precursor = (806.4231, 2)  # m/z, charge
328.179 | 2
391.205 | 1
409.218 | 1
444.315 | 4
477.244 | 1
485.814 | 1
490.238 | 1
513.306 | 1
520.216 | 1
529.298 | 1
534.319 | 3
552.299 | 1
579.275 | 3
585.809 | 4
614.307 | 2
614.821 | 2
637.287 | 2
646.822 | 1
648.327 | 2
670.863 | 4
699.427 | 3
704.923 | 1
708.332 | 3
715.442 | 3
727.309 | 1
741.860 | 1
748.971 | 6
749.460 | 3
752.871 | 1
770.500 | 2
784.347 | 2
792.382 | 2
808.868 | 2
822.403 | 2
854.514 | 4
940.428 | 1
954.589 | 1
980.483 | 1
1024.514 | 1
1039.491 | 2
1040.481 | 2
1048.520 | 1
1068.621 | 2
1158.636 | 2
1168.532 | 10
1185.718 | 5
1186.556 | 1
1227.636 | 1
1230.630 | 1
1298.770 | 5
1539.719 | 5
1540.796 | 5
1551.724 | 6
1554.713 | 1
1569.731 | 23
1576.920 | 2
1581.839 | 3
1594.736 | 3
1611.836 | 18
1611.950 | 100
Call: AAELGHELSMEILAK
Conf.: probable, 90%
Monoisotopic mass: 1610.8338 Da
Precursor error: -1.3 ppm
Share of listed intensity explained: 18%
Bonds covered: 7 of 14
Protein: Ankyrin repeat and EF-hand domain-containing protein 1 (Ankef1, Q9D2J7)
Protein positions: 88-102
Species: Mus musculus
Precursor neutral mass: 1610.832 Da
Order taken from the database: A2-E3, H6-E7, L8-M10, I12-K15
Peaks accounted for: y4+ = 444.315, y10++ = 585.809, y12++ = 670.863, b7+ = 708.332, b10+ = 1039.491, b11+ = 1168.532, y11+ = 1227.636, y14+ = 1540.796, parent+ = 1611.836

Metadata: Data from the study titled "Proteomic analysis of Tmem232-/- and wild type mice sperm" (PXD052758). Organism of origin: Mus musculus. Conditions of this sample: material: sperm from caudal epididymis; time: 8 weeks old; multiplexed genotypes: Tmem232 knockout and wild type. Digested with trypsin. Data were collected on timsTOF Pro. The peak lists were processed by MaxQuant, which moves fragments of known charge to their 1+ m/z.